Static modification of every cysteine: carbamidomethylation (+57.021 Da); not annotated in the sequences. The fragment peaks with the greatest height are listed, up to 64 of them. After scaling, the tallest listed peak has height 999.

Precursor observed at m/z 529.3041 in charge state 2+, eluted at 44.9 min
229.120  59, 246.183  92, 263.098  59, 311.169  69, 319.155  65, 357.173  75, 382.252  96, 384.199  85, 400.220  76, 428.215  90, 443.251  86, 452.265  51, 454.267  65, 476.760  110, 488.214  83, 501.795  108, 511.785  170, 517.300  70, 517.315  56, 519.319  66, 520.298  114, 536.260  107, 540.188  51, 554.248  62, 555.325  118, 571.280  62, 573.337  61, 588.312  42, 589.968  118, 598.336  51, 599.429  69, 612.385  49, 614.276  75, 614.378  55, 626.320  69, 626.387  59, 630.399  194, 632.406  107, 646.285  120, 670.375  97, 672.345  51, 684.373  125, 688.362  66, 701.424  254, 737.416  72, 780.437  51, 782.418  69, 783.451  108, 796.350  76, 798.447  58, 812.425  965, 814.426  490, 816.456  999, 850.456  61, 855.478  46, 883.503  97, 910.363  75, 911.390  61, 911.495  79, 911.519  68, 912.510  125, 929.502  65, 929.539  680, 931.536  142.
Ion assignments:
816.456  y7+
812.425  b8+
929.539  y8+
701.424  y6+
630.399  y5+
912.510  y8-NH3+
520.298  p-H2O++
883.503  a9+
246.183  y2+
428.215  b5+
911.495  b9+
400.220  y7-NH3++
357.173  b4+
911.519  y8-H2O+
229.120  internal LD
798.447  y7-H2O+
517.315  y4+
612.385  y5-H2O+
Proposed peptides:
- GALDALRDVK 99%
Formula: C45H80N14O15
Precursor mass error: +0.8 ppm
Intensity explained: 50%
Protein match: Fused isobutyryl-CoA mutase (icmF, A0A1J7CIH4)
Residues whose order the peaks leave open: G1-A2, R7-D8

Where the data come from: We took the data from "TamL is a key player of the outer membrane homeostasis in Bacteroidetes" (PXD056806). Source organism: Flavobacterium johnsoniae. Sample conditions: medium: CYE medium. Proteolytic enzyme: trypsin. Spectra from timsTOF Pro.